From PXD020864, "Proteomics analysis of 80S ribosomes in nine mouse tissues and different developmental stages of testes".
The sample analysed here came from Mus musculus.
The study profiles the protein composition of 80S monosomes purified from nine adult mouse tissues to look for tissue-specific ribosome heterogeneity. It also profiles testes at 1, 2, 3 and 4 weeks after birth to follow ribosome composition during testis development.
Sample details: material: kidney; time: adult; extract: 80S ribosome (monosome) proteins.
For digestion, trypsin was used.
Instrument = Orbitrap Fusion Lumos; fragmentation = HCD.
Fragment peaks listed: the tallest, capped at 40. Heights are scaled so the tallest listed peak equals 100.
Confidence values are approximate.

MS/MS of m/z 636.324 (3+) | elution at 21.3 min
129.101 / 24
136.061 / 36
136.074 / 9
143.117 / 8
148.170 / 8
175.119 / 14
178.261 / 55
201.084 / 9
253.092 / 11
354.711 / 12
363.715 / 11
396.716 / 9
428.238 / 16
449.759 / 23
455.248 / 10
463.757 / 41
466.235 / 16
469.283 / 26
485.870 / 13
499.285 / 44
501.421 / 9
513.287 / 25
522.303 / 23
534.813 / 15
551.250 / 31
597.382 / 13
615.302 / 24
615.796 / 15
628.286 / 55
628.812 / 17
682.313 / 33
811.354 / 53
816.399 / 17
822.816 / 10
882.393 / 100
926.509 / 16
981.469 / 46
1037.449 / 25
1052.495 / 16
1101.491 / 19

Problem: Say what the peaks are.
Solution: [(175.119, "y1"), (466.235, "y3"), (682.313, "y5"), (811.354, "y6"), (882.393, "y7"), (981.469, "y8"), (1052.495, "y9"), (469.283, "b4"), (597.382, "b5"), (363.715, "b6 2+"), (428.238, "b7 2+"), (926.509, "b8"), (463.757, "b8 2+"), (513.287, "b9 2+"), (354.711, "b6-H2O 2+"), (455.248, "b8-NH3 2+"), (201.084, "internal EA"), (136.074, "imm. Y")]

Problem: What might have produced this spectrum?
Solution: LRQAKEEAVAETDQYR (confidence 0.99)